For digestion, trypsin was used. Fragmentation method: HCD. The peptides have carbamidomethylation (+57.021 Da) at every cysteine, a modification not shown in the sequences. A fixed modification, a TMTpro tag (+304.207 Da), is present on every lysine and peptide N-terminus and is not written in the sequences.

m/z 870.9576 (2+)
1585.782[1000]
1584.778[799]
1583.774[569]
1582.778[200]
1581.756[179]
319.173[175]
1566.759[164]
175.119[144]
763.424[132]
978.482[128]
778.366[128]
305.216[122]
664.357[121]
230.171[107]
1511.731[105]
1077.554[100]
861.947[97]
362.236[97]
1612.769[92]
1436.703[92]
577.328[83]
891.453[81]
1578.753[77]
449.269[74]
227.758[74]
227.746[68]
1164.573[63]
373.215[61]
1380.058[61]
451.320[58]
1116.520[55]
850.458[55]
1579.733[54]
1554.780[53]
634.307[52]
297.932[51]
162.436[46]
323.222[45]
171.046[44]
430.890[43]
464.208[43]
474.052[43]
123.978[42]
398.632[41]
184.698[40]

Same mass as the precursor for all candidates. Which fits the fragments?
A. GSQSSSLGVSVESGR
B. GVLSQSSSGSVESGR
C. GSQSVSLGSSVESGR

C, namely GSQSVSLGSSVESGR.

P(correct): 99%
Peaks accounted for: y1 at 175.119; y3 at 319.173; y6 at 634.307; y8 at 778.366; y9 at 891.453; y10 at 978.482; y11 at 1077.554; y12 at 1164.573; b1 at 362.236; b2 at 449.269; b3 at 577.328; b4 at 664.357; b5 at 763.424; b6 at 850.458; precursor-18^2 at 861.947; whole tag at 305.216